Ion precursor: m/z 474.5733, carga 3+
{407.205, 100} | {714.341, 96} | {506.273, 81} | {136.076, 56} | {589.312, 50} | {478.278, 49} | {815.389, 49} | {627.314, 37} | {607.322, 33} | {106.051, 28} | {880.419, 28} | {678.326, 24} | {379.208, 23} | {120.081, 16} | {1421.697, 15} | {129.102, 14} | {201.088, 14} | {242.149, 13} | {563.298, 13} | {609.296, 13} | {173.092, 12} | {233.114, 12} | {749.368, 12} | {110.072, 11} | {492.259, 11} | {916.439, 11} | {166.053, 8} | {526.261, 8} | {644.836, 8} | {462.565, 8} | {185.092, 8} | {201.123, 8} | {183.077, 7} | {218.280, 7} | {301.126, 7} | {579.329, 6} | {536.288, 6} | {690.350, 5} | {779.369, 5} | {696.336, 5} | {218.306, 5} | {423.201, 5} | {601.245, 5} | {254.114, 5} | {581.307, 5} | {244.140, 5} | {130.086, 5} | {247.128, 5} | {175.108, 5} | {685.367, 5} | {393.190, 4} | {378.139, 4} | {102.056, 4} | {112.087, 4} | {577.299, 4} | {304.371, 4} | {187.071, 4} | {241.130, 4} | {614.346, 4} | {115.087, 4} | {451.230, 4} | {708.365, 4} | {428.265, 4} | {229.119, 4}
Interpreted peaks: y1 106.051, y4 526.261, y5 627.314, y6 714.341, y7 815.389, y8 916.439, b2 244.140, b3 407.205, b4 506.273, b5 607.322, b6 708.365, b10^2 577.299, y5-18 609.296, y6-18 696.336, b5-18 589.312, b6-18 690.350, a3 379.208, a4 478.278, a5 579.329, p 1421.697, internal VT 201.123, imm(R-17) 112.087, imm(Y) 136.076
Assignment: RSYVTTSTRTYS (very strong, 99%)
PTMs: none
Error: +2.4 ppm
Intensity explained: 68%
Backbone bonds with an ion: 9 of 11
Source protein: Vimentin (VIM, P08670)
Location: 28-39
Species: Homo sapiens
Measured neutral mass: 1420.698 Da

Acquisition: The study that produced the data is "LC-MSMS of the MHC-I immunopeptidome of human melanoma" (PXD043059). Sample origin: Homo sapiens. Conditions of this sample: extract: MHC class I immunoprecipitated peptides. The experiment did not involve protease digestion of the sample. Data acquired on orbitrap.